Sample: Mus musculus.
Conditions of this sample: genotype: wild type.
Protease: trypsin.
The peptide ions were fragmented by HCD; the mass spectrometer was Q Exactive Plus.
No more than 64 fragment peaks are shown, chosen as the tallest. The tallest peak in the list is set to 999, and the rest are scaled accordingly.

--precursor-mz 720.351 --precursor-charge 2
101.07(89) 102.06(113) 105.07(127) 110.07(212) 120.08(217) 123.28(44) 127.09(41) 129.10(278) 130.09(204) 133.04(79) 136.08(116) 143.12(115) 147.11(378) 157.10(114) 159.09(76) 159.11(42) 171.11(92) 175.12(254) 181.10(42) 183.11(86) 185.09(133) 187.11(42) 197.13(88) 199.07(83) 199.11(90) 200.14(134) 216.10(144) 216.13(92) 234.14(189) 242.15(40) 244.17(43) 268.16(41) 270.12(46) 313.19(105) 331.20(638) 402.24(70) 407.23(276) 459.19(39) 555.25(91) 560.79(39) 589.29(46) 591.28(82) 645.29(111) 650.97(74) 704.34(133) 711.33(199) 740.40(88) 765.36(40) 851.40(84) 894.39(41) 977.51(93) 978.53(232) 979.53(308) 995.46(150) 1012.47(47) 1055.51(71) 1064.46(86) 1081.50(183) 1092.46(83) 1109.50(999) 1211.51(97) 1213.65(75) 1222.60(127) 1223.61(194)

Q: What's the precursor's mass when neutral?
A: Multiplying (m/z − 1.00728) by 2 gives a neutral mass of 1438.687 Da.

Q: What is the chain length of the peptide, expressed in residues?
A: Length: 13 residues.

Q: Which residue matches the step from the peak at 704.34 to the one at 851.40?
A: The observed gap, 147.06, agrees with the residue mass of phenylalanine (F), 147.07.

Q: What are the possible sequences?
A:
#1 FGDRVEFSGNPSK (near certain)

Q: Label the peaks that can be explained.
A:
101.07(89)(unassigned) 102.06(113)(immonium E) 105.07(127)(unassigned) 110.07(212)(unassigned) 120.08(217)(immonium F) 123.28(44)(unassigned) 127.09(41)(unassigned) 129.10(278)(y1-H2O) 130.09(204)(y1-NH3) 133.04(79)(unassigned) 136.08(116)(unassigned) 143.12(115)(unassigned) 147.11(378)(y1) 157.10(114)(PS-CO internal) 159.09(76)(unassigned) 159.11(42)(unassigned) 171.11(92)(unassigned) 175.12(254)(unassigned) 181.10(42)(unassigned) 183.11(86)(unassigned) 185.09(133)(PS internal) 187.11(42)(unassigned) 197.13(88)(unassigned) 199.07(83)(unassigned) 199.11(90)(unassigned) 200.14(134)(unassigned) 216.10(144)(unassigned) 216.13(92)(y2-H2O) 234.14(189)(y2) 242.15(40)(unassigned) 244.17(43)(unassigned) 268.16(41)(unassigned) 270.12(46)(unassigned) 313.19(105)(y3-H2O) 331.20(638)(y3) 402.24(70)(unassigned) 407.23(276)(unassigned) 459.19(39)(b4-NH3) 555.25(91)(b10++) 560.79(39)(y10++) 589.29(46)(y6) 591.28(82)(unassigned) 645.29(111)(unassigned) 650.97(74)(unassigned) 704.34(133)(b6) 711.33(199)(parent-H2O++) 740.40(88)(unassigned) 765.36(40)(unassigned) 851.40(84)(b7) 894.39(41)(unassigned) 977.51(93)(unassigned) 978.53(232)(unassigned) 979.53(308)(unassigned) 995.46(150)(b9) 1012.47(47)(unassigned) 1055.51(71)(unassigned) 1064.46(86)(unassigned) 1081.50(183)(a10) 1092.46(83)(b10-NH3) 1109.50(999)(b10) 1211.51(97)(unassigned) 1213.65(75)(unassigned) 1222.60(127)(unassigned) 1223.61(194)(unassigned)

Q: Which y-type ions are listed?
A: y1, y2, y3, y6 and y10.

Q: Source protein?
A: Sodium channel regulatory subunit beta-2 (Scn2b, Q56A07), residues 95 to 107.

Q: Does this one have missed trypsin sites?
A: Missed after R4; count 1.